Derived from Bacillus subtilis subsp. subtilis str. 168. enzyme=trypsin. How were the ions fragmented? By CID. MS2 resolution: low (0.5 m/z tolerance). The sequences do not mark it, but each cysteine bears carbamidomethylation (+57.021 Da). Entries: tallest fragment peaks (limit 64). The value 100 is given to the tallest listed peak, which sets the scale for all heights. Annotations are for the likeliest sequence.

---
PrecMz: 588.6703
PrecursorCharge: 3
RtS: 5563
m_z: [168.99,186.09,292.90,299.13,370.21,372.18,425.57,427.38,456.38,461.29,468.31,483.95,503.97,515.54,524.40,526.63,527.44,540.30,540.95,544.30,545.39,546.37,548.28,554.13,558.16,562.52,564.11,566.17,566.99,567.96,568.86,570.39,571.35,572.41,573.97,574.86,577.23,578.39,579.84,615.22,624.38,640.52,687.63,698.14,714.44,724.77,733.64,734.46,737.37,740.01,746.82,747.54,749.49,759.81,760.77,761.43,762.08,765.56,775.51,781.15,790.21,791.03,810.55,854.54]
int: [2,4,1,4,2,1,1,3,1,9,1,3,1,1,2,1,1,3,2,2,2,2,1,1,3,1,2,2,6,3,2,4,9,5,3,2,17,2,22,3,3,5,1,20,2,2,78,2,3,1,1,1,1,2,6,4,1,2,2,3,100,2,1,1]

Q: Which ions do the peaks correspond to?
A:
ion	m/z
y9 2+	483.95
y10 2+	540.30
y12 2+	640.52
y13 2+	698.14
y14 2+	733.64
y15 2+	790.21
b2	186.09
b3	299.13
b4	370.21
b11-H2O 2+	524.40

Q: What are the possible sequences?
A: GQIADTVLLPGDPLRAK
Match probability: 0.99